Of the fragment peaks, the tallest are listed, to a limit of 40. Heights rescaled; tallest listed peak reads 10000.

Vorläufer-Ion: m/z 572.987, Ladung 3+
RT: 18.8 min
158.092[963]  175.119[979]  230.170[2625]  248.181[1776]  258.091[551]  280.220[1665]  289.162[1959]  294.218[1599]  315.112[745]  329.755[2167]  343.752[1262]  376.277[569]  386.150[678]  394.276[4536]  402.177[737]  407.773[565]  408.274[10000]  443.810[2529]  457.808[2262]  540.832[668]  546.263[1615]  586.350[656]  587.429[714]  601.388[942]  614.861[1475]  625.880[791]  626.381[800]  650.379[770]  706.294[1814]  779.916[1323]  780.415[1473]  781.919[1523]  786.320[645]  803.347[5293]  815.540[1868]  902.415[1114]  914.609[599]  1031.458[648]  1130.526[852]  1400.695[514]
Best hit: [TMT6plex]-K[TMT6plex]VEVPC[Carbamidomethyl]GAEGGR
Assignment confidence: 99%
Modified residues: a TMT 6/10/11-plex tag on the N-terminus, a TMT 6/10/11-plex tag on K1 and carbamidomethylation on C6
Molecular formula: C67[13C]8H127N19[15N]2O22S
Theoretical neutral mass: 1715.9394 Da
Share of listed intensity explained: 66%
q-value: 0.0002
Measured neutral mass: 1715.939 Da
Explained peaks: [(158.092, "y1-NH3"), (175.119, "y1"), (230.170, "cleaved tag"), (258.091, "internal PC[Carbamidomethyl]"), (289.162, "y3"), (294.218, "b1^2"), (315.112, "internal PC[Carbamidomethyl]G"), (343.752, "b2^2"), (386.150, "internal PC[Carbamidomethyl]GA"), (402.177, "y8^2"), (408.274, "b3^2"), (457.808, "b4^2"), (546.263, "y6"), (586.350, "b6^2"), (587.429, "b1"), (614.861, "b7^2"), (650.379, "b8^2"), (706.294, "y7"), (786.320, "y8-NH3"), (803.347, "y8"), (815.540, "b3"), (902.415, "y9"), (914.609, "b4"), (1031.458, "y10"), (1130.526, "y11")]

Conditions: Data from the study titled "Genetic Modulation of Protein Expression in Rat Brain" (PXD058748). Sample source (organism): Rattus norvegicus. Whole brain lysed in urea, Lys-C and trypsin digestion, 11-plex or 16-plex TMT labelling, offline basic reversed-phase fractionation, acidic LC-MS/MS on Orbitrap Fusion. Conditions of this sample: material: whole brain. Enzymatic digestion was performed using trypsin. Run on Orbitrap Fusion, fragmented with HCD.